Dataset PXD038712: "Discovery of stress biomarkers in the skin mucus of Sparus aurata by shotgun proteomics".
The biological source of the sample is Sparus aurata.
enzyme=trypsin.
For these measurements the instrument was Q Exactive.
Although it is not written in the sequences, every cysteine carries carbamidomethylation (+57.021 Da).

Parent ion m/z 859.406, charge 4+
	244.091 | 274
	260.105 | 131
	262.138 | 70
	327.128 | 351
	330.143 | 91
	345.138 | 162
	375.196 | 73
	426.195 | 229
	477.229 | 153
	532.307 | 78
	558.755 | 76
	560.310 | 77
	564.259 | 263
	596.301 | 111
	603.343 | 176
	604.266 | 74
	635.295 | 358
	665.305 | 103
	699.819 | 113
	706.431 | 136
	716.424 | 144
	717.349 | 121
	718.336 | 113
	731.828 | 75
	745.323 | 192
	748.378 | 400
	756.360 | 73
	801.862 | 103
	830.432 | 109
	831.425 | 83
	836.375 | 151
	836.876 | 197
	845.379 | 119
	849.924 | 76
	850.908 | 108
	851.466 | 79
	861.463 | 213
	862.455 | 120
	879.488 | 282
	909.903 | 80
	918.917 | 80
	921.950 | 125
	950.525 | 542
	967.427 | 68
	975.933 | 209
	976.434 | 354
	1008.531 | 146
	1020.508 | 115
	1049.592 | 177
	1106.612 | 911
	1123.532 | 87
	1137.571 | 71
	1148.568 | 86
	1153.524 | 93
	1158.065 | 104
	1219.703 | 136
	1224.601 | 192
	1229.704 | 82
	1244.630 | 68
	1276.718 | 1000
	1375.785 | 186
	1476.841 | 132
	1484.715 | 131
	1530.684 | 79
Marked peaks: y2+ at 262.138; y5+ at 477.229; y6+ at 564.259; y7+ at 635.295; y8+ at 748.378; y9+ at 861.463; y10+ at 1008.531; y11+ at 1137.571; y12+ at 1224.601; y14+ at 1484.715; b11++ at 558.755; b13++ at 665.305; b14++ at 745.323; b15++ at 801.862; b16++ at 845.379; b17++ at 918.917; b18++ at 975.933; b16-H2O++ at 836.375; b16-NH3++ at 836.876; b17-H2O++ at 909.903; b18-NH3++ at 967.427; b18++ isotope at 976.434
Interpretation: PSHAVDAHTAEVNCLSFNPYSEFILASGSADK - firm
Modified residues: only the fixed ones; Calculated monoisotopic mass: 3433.5885 Da; Backbone bonds with an ion: 16 of 31; Organism: Sparus aurata; Neutral mass: 3433.595 Da; Order taken from the database: P1-E11, V12-N13, P19-Y20, G28-A30, D31-K32